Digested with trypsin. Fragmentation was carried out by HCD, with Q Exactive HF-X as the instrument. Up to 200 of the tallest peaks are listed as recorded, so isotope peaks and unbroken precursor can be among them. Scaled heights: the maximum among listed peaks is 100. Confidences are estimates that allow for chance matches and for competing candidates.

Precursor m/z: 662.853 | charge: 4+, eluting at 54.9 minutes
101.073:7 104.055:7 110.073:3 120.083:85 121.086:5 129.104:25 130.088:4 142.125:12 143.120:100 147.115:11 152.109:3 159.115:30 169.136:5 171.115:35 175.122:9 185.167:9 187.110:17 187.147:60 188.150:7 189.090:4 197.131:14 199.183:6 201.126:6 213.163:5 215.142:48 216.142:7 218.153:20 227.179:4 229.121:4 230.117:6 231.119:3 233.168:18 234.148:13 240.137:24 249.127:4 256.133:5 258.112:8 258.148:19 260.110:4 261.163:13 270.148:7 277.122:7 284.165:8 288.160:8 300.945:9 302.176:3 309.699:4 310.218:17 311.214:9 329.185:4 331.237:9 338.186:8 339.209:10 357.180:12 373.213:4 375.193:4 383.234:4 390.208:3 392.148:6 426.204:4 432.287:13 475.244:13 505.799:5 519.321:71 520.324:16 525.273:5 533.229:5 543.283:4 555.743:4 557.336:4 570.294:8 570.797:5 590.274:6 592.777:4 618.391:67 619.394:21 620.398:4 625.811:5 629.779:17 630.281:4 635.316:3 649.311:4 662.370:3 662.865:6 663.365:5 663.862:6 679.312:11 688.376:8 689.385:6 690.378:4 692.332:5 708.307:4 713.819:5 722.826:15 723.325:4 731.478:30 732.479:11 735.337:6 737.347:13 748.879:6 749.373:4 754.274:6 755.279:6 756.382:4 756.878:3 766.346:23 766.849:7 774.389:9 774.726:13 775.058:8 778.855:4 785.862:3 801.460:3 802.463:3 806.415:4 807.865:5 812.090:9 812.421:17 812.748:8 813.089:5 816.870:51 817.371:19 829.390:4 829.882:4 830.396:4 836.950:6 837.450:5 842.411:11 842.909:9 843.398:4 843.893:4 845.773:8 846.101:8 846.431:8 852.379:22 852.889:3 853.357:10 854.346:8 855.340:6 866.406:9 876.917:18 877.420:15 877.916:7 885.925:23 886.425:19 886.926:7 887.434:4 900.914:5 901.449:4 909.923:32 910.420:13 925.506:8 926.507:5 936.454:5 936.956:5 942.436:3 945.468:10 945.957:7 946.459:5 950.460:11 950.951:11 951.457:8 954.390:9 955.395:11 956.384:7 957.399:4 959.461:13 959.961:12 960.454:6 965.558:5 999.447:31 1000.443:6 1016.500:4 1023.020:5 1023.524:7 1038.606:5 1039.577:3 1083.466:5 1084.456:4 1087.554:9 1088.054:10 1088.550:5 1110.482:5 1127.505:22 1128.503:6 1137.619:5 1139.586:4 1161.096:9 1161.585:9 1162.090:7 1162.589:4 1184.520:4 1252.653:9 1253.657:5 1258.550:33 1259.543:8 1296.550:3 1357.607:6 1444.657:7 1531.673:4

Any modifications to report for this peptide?
No modification to report.

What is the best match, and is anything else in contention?
ITLFEDEKPSHVDGDSFLVSTLAK - firm, 99%

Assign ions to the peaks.
147.115  y1 +K
218.153  y2 +A
331.237  y3 +L
432.287  y4 +T
519.321  y5 +S
618.391  y6 +V
309.699  y6++
731.478  y7 +L
1137.619  y11
1252.653  y12 +D
836.950  y16++
1023.020  y19++ +DEK
1087.554  y20++ +E
1161.096  y21++ +F
774.389  y21+++
812.090  y22+++ +L
845.773  y23+++ +T
215.142  b2 +IT
756.382  b13++
842.411  b15++ +GD
885.925  b16++ +S
959.461  b17++ +F
129.104  y1-H2O
130.088  y1-NH3
201.126  y2-NH3
197.131  b2-H2O
310.218  b3-H2O
876.917  b16-H2O++
950.460  b17-H2O++
187.147  a2
270.148  internal-VST-H2O
284.165  internal-STL-H2O
288.160  internal-VST
302.176  internal-STL
373.213  internal-STLA
390.208  internal-LFE
392.148  internal-FED
110.073  immonium H
120.083  immonium F
121.086  immonium F 13C
188.150  a2 13C
520.324  y5 13C
619.394  y6 13C
620.398  y6 13C2
732.479  y7 13C
756.878  b13++ 13C
774.726  y21+++ 13C
775.058  y21+++ 13C2
812.421  y22+++ 13C
812.748  y22+++ 13C2
813.089  y22+++ 13C3
837.450  y16++ 13C
842.909  b15++ 13C
846.101  y23+++ 13C
846.431  y23+++ 13C2
877.420  b16-H2O++ 13C
877.916  b16-H2O++ 13C2
886.425  b16++ 13C
886.926  b16++ 13C2
887.434  b16++ 13C3
959.961  b17++ 13C
1023.524  y19++ 13C
1088.054  y20++ 13C
1088.550  y20++ 13C2
1253.657  y12 13C
Probable second peptide in the scan: GISVTSSVMQFDFDHYR, charge 3, m/z 663.65; its peaks: b2 171.115, y1 175.122, b3 258.148, y2 338.186, y4 590.274, y5 737.347, y6 852.379, y7 999.447, y8 1127.505, y9 1258.550, y11 1444.657